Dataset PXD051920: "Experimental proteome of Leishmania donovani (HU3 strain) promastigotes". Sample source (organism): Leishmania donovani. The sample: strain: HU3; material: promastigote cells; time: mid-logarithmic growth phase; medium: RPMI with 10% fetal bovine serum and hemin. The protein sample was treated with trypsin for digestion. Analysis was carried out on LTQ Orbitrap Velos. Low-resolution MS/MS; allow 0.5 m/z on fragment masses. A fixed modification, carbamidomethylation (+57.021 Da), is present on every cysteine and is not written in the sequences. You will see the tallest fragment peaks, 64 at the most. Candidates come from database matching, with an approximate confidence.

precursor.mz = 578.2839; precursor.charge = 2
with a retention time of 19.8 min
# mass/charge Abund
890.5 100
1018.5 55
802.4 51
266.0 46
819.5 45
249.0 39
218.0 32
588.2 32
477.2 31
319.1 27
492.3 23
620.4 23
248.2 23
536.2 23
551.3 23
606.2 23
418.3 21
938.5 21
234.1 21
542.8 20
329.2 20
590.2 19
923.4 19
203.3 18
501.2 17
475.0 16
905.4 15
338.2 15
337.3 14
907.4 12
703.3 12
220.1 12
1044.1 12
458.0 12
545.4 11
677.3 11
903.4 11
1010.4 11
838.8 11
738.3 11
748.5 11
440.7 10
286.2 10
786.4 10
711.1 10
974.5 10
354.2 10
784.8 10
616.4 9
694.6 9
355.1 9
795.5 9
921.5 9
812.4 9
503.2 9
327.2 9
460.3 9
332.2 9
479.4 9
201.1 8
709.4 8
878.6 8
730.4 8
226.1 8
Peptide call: HQAAQAMAEAK [99%]
Modified residues: none; Molecular formula: C47H78N16O16S; Precursor mass error: +2.6 ppm; Matched intensity: 51%; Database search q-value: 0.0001; Source protein: Hypothetical_protein_conserved (CGC20_26950, A0A3S7WYZ3); Position in protein: 60-70; Taxon: Leishmania donovani; Precursor neutral mass: 1154.553 Da
Annotation:
y2	218.0
b2-H2O	248.2
b2-NH3	249.0
b2	266.0
b3-H2O	319.1
y3-H2O	329.2
b3	337.3
y4	418.3
b5	536.2
b6-NH3	590.2
y6	620.4
y7-H2O	730.4
b7	738.3
y7	748.5
y8-NH3	802.4
y8	819.5
y9	890.5
b9-NH3	921.5
b9	938.5
y10	1018.5